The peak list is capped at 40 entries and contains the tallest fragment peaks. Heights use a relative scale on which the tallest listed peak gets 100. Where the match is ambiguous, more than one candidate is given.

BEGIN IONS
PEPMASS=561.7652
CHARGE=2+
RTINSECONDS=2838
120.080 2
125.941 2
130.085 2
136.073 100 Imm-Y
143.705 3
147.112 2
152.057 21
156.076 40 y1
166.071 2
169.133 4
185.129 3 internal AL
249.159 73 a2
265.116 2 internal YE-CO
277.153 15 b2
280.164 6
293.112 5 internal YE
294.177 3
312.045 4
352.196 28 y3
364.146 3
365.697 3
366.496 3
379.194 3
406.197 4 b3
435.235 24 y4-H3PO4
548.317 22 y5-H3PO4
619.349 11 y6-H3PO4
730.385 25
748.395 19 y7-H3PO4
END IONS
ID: LYEALT[Phospho]PVH
Assignment confidence: near certain, 99%
Modified residues: phosphorylation on T6; Molecular formula: C49H76N11O17P; Monoisotopic mass: 1121.5158 Da; Error: +0.0 ppm; Share of listed intensity explained: 80%; Backbone bonds with an ion: 4 of 8; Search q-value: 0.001; Source protein: Cleavage and polyadenylation specificity factor subunit 3 (CPSF3, Q9UKF6); Position in protein: 676-684

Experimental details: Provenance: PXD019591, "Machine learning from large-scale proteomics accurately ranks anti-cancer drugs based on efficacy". Species: Homo sapiens. The sample: material: cancer cell line. The enzyme used for digestion was trypsin. Spectra from Q Exactive Plus.